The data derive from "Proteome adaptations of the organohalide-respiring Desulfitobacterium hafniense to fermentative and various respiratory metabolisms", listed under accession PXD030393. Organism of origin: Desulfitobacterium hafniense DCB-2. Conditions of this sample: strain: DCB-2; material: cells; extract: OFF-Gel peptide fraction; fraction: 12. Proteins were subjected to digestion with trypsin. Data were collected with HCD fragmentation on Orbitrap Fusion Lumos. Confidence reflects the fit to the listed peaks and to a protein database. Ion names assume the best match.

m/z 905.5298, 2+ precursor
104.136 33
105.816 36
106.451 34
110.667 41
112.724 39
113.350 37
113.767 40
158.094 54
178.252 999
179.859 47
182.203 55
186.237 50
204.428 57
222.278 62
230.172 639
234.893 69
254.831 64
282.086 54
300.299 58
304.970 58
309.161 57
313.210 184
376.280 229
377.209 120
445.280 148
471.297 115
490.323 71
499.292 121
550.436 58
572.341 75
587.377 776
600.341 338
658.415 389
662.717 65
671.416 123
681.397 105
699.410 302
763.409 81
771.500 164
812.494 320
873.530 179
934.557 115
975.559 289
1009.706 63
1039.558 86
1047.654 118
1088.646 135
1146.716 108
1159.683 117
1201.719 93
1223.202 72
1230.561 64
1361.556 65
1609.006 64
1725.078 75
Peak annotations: 376.280 [y1 +K(+229.16)], 490.323 [y2 +N], 587.377 [y3 +P], 658.415 [y4 +A], 771.500 [y5 +I], 934.557 [y6 +Y], 1047.654 [y7 +I], 1146.716 [y8 +V], 377.209 [b1 +(+229.16)-M(+15.99)], 763.409 [b4 +WTV], 1039.558 [b6 +IY], 499.292 [b2-CH4SO], 600.341 [b3-CH4SO], 699.410 [b4-CH4SO], 812.494 [b5-CH4SO], 975.559 [b6-CH4SO], 1088.646 [b7-CH4SO], 1159.683 [b8-CH4SO], 873.530 [precursor-CH4SO²⁺], 230.172 [whole tag]
Ranked matches:
#1 (+229.16)-M(+15.99)WTVIYIAPNK(+229.16) (firm)
Modified residues: a TMT 6/10/11-plex tag on the N-terminus, oxidation on M1 and a TMT 6/10/11-plex tag on K11 | Chemical formula: C80[13C]8H138N16[15N]2O20S | Cleavages seen: 9 of 10 | From protein: Glutamate decarboxylase (Dhaf_2412, B8FTK6) | Neutral mass: 1809.045 Da | Order not shown by the fragments: W2-T3